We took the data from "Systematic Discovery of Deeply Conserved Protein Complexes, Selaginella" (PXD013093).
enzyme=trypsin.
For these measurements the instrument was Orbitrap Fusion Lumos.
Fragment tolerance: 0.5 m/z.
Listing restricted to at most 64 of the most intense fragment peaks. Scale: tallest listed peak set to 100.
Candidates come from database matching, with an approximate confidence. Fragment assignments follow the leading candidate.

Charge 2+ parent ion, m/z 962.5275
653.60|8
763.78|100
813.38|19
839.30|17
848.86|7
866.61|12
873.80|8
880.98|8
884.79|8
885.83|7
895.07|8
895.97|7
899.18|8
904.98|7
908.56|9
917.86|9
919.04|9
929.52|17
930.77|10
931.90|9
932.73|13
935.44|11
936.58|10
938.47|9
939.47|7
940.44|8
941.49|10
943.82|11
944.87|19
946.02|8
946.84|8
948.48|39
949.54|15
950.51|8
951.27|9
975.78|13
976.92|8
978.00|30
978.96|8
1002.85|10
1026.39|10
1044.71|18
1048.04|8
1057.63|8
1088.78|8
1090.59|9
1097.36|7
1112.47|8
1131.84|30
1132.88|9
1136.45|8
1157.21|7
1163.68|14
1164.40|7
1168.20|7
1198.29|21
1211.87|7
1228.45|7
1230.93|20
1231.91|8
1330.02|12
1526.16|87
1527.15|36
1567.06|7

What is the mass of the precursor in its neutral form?
It is 1923.040 Da, since (m/z − 1.00728) × 2 gives that value.

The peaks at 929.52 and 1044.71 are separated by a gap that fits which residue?
Gap: 115.19 | Match: aspartate (D) | Residue mass: 115.03

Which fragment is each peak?
653.60 → y7
929.52 → y9 +YL
1044.71 → y10 +D
1131.84 → y11 +S
1230.93 → y12 +V
1330.02 → y13 +V
1526.16 → y15 +PV
763.78 → y15²⁺
813.38 → y16²⁺ +V
848.86 → y17²⁺ +A
1132.88 → y11 M+1
1231.91 → y12 M+1
1527.15 → y15 M+1

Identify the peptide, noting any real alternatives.
DLAVPVVVSDYLAAHLGGK
Confidence in the match: secure, 99%

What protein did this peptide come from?
AB hydrolase-1 domain-containing protein (SELMODRAFT_441991, D8RPH7), residues 216 to 234.

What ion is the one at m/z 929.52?
m/z: 929.52 | Ion: y9 | Description: the last 9 residues (YLAAHLGGK), charge 1+

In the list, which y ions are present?
y7, y9, y10, y11, y12, y13, y15, y16 and y17.